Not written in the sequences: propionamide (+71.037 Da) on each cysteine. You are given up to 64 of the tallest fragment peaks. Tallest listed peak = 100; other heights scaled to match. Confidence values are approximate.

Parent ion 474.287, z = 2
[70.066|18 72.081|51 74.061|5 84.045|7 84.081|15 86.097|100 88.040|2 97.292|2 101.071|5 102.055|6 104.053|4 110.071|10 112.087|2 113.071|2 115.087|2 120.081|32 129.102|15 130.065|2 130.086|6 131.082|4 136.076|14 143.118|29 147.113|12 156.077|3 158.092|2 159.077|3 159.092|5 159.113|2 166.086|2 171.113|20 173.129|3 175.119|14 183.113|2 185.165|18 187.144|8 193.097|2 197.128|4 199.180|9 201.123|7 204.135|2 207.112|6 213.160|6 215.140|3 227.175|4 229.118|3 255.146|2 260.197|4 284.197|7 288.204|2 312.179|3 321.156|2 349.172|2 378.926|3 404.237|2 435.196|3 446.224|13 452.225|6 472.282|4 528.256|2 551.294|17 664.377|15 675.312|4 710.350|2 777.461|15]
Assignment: AVLLVNYR (98%)
Calculated monoisotopic mass: 946.5600 Da
Matched intensity: 57%
Cleavages seen: 5 of 7
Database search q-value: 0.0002
Protein's organism: Homo sapiens
Precursor neutral mass: 946.559 Da
Specificity: one end was not made by the enzyme
Order taken from the database: A1-V2, N6-Y7
Peak annotations:
L/I immonium: 86.097
V immonium: 72.081
a2: 143.118
b2: 171.113
internal VL-CO: 185.165
y4: 551.294
y5: 664.377
y6: 777.461
Y immonium: 136.076
y1: 175.119
internal LL-CO: 199.180
b3: 284.197
y3: 452.225
internal VL: 213.160
internal LL: 227.175
y3-NH3: 435.196
y2-NH3: 321.156
R-NH3 immonium: 112.087
y1-NH3: 158.092

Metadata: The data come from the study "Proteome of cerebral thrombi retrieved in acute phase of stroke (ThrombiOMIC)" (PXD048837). In terms of species, the sample is from Homo sapiens. Sample conditions: material: cerebral thrombus; clinical group: acute ischemic stroke with large vessel occlusion; treatment: mechanical thrombectomy; extract: gel portion 130-40 kDa, in-gel tryptic digest. Digestion enzyme: trypsin. MS/MS on Q Exactive, fragmentation by HCD.